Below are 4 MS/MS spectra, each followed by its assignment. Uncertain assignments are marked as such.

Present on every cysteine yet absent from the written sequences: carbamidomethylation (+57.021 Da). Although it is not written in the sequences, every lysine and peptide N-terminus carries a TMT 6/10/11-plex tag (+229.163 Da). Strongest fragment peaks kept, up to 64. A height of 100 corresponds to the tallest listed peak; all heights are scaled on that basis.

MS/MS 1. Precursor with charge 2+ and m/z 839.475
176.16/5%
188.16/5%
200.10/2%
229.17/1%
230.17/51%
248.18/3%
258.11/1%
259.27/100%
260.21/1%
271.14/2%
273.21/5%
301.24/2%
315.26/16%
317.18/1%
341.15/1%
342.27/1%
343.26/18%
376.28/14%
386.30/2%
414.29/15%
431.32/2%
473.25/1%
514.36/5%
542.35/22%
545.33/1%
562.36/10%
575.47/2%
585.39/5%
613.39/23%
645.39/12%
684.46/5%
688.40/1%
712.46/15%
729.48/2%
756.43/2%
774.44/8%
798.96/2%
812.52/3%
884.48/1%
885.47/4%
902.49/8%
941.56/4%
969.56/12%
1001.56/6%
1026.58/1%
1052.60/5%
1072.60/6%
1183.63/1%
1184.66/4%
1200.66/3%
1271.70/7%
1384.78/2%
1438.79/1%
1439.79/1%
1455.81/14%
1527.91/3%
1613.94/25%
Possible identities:
- IAQAVQEM(ox)WK (0.75)
- LAQAVQEM(ox)WK (0.25)
Mass alone cannot separate the I and L versions.
Neutral mass: 1676.935 Da
Ion assignments (top candidate): 230.17 is tag ion, 271.14 is int(AQA), 315.26 is a1, 343.26 is b1, 376.28 is y1, 386.30 is a2, 414.29 is b2, 514.36 is a3, 542.35 is b3, 545.33 is y2-NH3, 562.36 is y2, 585.39 is a4, 613.39 is b4, 645.39 is y3-CH4SO, 684.46 is a5, 712.46 is b5, 774.44 is y4-CH4SO, 902.49 is y5-CH4SO, 941.56 is a7, 969.56 is b7, 1001.56 is y6-CH4SO, 1052.60 is b8-CH4SO, 1072.60 is y7-CH4SO, 1200.66 is y8-CH4SO, 1271.70 is y9-CH4SO

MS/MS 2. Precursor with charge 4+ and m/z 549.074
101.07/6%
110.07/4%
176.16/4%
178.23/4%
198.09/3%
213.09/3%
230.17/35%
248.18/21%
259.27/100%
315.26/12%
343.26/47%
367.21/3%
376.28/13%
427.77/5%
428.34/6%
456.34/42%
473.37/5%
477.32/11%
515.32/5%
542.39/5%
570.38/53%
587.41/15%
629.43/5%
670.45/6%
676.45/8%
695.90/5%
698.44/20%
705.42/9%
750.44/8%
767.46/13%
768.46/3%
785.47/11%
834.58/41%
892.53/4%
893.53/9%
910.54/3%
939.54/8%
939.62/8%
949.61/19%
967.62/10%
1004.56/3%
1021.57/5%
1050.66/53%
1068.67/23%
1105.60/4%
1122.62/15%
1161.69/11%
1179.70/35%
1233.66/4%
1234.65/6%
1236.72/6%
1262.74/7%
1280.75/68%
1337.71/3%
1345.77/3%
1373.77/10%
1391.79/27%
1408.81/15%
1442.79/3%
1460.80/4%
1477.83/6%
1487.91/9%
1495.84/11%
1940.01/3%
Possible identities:
- LLNQSQTETDKTK (0.99)
Mods: only the fixed ones; Molecular formula: C86[13C]12H168N21[15N]3O31; Explained intensity: 62%; Cleavages seen: 12 of 12; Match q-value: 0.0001; Protein: Oligopeptide-binding protein OppA (oppA, P24141); Neutral mass: 2192.267 Da
Ion assignments: 101.07 is imm(Q), 230.17 is tag ion, 315.26 is a1, 343.26 is b1, 376.28 is y1, 428.34 is a2, 456.34 is b2, 477.32 is y2, 542.39 is a3, 570.38 is b3, 670.45 is a4, 695.90 is y8-H2O(2+), 698.44 is b4, 767.46 is b5-H2O, 785.47 is b5, 834.58 is y3, 949.61 is y4, 1050.66 is y5, 1161.69 is y6-H2O, 1179.70 is y6, 1262.74 is y7-H2O, 1280.75 is y7, 1391.79 is y8-NH3, 1408.81 is y8, 1477.83 is y9-H2O, 1495.84 is y9

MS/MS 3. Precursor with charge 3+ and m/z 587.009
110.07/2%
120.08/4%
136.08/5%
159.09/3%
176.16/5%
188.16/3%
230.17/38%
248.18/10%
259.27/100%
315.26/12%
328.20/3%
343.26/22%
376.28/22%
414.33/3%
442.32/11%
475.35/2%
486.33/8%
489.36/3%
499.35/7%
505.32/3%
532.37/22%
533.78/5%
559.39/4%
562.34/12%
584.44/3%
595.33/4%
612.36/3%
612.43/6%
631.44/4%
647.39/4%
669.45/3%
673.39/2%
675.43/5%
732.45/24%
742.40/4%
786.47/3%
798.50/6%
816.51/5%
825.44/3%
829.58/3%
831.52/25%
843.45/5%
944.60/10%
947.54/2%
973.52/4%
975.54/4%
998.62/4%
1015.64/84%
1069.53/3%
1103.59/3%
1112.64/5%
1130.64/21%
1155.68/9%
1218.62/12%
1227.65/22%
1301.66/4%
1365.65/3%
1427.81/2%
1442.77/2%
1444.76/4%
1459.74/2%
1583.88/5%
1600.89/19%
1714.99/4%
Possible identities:
- TYTFTIRDGVK (0.99)
Mods: only the fixed ones; Molecular formula: C75[13C]8H133N17[15N]2O22; Explained intensity: 22%; Cleavages seen: 7 of 10; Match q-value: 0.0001; Protein: Oligopeptide-binding protein OppA (oppA, P24141); Neutral mass: 1758.005 Da
Ion assignments: 120.08 is imm(F), 136.08 is imm(Y), 230.17 is tag ion, 376.28 is y1, 475.35 is y2, 532.37 is y3, 595.33 is b3, 647.39 is y4, 742.40 is b4, 786.47 is y5-NH3, 825.44 is b5-H2O, 843.45 is b5, 1112.64 is b7, 1227.65 is b8

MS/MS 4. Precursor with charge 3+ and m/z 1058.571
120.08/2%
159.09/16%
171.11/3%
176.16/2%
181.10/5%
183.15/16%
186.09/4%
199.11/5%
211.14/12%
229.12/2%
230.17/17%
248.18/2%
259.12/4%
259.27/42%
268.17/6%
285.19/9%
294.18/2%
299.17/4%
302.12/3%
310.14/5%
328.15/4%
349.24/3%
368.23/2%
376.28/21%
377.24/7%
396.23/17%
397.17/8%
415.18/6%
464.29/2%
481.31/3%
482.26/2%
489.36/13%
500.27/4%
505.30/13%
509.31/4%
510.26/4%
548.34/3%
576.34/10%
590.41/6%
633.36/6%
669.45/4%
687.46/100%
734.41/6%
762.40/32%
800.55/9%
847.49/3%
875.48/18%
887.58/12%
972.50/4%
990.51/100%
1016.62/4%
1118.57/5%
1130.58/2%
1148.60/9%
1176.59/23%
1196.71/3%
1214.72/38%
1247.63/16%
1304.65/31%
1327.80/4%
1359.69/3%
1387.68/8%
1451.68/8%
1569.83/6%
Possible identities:
- FQAGELDWAGM(ox)PLGQLPTESLPTLK (0.99)
Mods: oxidation on M11; Molecular formula: C139[13C]8H231N31[15N]2O42S; Explained intensity: 86%; Cleavages seen: 20 of 24; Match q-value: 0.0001; Protein: Oligopeptide-binding protein OppA (oppA, P24141); Neutral mass: 3172.691 Da
Ion assignments: 120.08 is imm(F), 159.09 is imm(W), 171.11 is int(LG), 181.10 is int(PT-H2O), 183.15 is int(PL-CO), 186.09 is int(GQ), 199.11 is int(PT), 211.14 is int(PL), 229.12 is int(LD), 230.17 is tag ion, 268.17 is int(PLG), 299.17 is int(LGQ), 302.12 is int(DW), 310.14 is int(PTE-H2O), 328.15 is int(PTE), 349.24 is a1, 376.28 is y1, 377.24 is b1, 396.23 is int(PLGQ), 415.18 is int(GELD), 489.36 is y2, 505.30 is b2, 509.31 is int(PLGQL), 548.34 is a3, 576.34 is b3, 590.41 is y3, 633.36 is b4, 669.45 is y4-H2O, 687.46 is y4, 734.41 is a5, 762.40 is b5, 800.55 is y5, 847.49 is a6, 875.48 is b6, 887.58 is y6, 972.50 is b7-H2O, 990.51 is b7, 1016.62 is y7, 1148.60 is a8, 1176.59 is b8, 1196.71 is y9-H2O, 1214.72 is y9, 1247.63 is b9, 1304.65 is b10, 1327.80 is y10, 1387.68 is b11-CH4SO, 1451.68 is b11

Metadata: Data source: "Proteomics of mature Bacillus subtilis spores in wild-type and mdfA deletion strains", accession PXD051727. The sample derives from Bacillus subtilis PY79. The sample was digested using trypsin. The mass spectrometer was Orbitrap Fusion.